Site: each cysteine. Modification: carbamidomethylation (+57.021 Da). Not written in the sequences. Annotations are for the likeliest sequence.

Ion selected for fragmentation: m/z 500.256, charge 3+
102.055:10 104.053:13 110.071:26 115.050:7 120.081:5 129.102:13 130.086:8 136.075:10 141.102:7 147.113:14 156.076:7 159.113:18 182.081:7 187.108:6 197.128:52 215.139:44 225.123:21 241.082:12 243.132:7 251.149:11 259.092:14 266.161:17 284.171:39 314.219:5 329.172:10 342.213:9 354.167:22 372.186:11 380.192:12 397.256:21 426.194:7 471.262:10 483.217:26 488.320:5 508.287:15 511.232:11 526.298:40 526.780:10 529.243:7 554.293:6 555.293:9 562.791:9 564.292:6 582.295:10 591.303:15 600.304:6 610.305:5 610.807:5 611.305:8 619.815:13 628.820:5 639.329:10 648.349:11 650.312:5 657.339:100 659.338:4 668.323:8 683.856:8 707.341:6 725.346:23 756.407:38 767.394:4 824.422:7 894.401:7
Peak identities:
147.113 → y1
284.171 → y2
397.256 → y3
526.298 → y4
657.339 → y5
329.172 → y5++
756.407 → y6
564.292 → y8++
628.820 → y9++
243.132 → b2
372.186 → b5++
129.102 → y1-H2O
130.086 → y1-NH3
266.161 → y2-H2O
508.287 → y4-H2O
639.329 → y5-H2O
555.293 → y8-H2O++
619.815 → y9-H2O++
225.123 → b2-H2O
354.167 → b3-H2O
725.346 → b5-H2O
824.422 → b6-H2O
102.055 → a1
215.139 → a2
241.082 → internal EE-H2O
251.149 → internal LH
259.092 → internal EE
314.219 → internal K(+114.04)V-CO
342.213 → internal K(+114.04)V
380.192 → internal ELH
511.232 → internal MELH
104.053 → imm(M)
110.071 → imm(H)
Peptide: ELEEK(+114.04)VMELHK - 0.99
Mods: a diglycine remnant of ubiquitin on K5
Elemental formula: C64H107N17O22S
Theoretical neutral mass: 1497.7497 Da
Bonds covered: 8 of 10
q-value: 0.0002
Protein: Protein 4.1 (Epb41, P48193)
Precursor neutral mass: 1497.746 Da

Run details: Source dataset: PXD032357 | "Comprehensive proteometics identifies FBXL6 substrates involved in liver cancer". Species: Mus musculus. Peptides were produced with trypsin as the protease. Instrument: Orbitrap Fusion, HCD.